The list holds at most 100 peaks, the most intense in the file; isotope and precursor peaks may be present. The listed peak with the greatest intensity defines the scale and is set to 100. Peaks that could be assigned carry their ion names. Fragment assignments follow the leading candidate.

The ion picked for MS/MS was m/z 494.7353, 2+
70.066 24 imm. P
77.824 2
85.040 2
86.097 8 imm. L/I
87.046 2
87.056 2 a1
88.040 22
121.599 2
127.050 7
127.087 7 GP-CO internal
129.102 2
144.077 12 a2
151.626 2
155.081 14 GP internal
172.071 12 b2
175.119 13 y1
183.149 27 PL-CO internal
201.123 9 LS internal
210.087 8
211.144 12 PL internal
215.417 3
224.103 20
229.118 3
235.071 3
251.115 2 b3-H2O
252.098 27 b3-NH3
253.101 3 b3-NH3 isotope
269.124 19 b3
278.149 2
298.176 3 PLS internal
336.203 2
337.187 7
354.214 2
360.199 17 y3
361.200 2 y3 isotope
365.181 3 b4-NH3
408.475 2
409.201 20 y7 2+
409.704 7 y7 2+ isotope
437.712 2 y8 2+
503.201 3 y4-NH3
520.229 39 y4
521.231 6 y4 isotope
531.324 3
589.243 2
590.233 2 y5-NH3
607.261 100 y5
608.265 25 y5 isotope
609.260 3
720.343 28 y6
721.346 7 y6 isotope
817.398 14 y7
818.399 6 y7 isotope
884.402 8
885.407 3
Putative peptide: NGPLSC(+57.02)GQR [99%]
Mods: carbamidomethylation on C6 | Monoisotopic mass: 987.4556 Da | Matched intensity: 81% | Backbone bonds with an ion: 7 of 8 | Taxon: Homo sapiens

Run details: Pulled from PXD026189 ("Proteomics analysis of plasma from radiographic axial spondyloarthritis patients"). Material from Homo sapiens was analysed. Sample conditions: material: depleted plasma; treatment: adalimumab; clinical group: axial spondyloarthritis, responder. Enzyme used for proteolysis: trypsin. Acquisition instrument: Q Exactive HF.